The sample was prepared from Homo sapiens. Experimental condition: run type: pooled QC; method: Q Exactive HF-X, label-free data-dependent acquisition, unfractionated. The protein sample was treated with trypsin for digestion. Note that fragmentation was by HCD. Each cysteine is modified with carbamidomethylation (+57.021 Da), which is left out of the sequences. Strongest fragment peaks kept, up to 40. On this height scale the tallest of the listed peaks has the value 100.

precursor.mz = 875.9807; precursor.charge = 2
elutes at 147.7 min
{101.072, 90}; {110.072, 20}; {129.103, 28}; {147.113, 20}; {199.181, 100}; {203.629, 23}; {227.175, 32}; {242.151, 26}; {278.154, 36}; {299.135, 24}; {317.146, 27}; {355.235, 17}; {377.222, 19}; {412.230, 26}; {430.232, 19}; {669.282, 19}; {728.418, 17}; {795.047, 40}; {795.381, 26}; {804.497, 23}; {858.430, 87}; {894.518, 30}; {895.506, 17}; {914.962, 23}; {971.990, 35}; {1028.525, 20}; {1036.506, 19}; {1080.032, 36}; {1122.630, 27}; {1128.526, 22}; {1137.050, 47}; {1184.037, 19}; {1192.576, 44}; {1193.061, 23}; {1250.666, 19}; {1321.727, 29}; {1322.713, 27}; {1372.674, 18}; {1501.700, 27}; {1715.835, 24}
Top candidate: STQLAQDIGQALLHQK
Chance of being right: 0.90
Formula: C75H127N23O25
Mass error: +5.4 ppm
Intensity explained: 28%
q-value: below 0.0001
Taxon: Homo sapiens
Order not fixed by the main ion series: S1-Q3, A5-Q6, D7-I8, G9-L13, H14-Q15
Annotated peaks:
ion	m/z
imm(Q)	101.072
imm(H)	110.072
y1-H2O	129.103
y1	147.113
b3-H2O	299.135
b3	317.146
y3	412.230
b4	430.232
y8	894.518
y10	1122.630
y12	1321.727